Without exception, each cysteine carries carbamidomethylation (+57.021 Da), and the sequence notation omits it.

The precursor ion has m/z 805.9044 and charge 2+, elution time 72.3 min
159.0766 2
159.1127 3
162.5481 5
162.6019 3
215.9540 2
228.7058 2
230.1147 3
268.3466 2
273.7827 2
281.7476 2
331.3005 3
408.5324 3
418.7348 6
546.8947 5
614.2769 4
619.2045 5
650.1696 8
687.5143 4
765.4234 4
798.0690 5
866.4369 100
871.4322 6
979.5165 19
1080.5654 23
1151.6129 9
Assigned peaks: 866.4369 is y8; 979.5165 is y9 +L; 1080.5654 is y10 +T; 1151.6129 is y11 +A; 159.0766 is b2 +SA; 230.1147 is b3 +A; 614.2769 is b7-H2O
Top candidate: SAATEATLPTFSSASR(me) (speculative, 35%)
Observed mass: 1609.794 Da

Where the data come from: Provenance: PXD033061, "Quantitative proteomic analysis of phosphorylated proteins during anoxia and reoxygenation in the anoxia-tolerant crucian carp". The specimen is from Carassius carassius. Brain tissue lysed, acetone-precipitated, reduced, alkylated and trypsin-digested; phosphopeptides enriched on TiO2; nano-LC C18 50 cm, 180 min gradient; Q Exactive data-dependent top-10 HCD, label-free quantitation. Sample details: material: brain; extract: phosphopeptides (TiO2 enrichment). Enzymatic digestion was performed using trypsin. Mass spectrometer: Q Exactive.